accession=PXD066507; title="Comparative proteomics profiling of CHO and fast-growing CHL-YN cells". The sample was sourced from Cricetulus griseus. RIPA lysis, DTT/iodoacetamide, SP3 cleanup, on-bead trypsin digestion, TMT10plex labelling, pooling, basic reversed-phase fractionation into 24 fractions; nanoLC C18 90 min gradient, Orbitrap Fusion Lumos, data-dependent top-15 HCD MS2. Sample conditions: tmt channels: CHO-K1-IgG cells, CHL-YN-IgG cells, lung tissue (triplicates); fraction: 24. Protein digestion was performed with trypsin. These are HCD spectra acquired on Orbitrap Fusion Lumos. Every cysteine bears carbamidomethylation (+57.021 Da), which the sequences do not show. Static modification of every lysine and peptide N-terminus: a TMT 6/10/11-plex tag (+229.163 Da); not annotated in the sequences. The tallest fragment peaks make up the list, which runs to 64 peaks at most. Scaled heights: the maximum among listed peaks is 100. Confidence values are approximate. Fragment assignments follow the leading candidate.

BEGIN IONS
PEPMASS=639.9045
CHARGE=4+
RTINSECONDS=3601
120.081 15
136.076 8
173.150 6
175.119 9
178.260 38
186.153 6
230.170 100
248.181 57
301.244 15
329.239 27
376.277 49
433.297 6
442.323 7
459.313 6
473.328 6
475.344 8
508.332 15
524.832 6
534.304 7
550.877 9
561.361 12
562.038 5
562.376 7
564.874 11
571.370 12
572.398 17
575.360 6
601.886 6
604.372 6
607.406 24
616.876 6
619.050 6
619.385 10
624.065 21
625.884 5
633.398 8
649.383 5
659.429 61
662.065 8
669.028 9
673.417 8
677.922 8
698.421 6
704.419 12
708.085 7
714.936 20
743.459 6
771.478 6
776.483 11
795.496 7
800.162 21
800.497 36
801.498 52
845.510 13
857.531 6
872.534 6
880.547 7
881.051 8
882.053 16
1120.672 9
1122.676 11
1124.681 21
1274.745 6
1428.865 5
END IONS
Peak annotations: y1 = 376.277; y2 = 475.344; y3 = 562.376; y4 = 659.429; y5 = 845.510; y6++ = 601.886; y8 = 1428.865; y8++ = 714.936; y9++ = 771.478; y13+++ = 743.459; b1 = 329.239; b2 = 442.323; b5++ = 508.332; b6++ = 564.874; b8++ = 677.922; b9+++ = 571.370; b10+++ = 633.398; a1 = 301.244; cleaved tag = 230.170
Ranked matches:
* VLSEKLPEKWPSVK [99%]
PTMs: only the fixed ones | Molecular formula: C109[13C]16H206N22[15N]4O29 | Calculated mass: 2555.5862 Da | Observed mass: 2555.589 Da | Residues the ladder does not order: S3-K5, P7-E8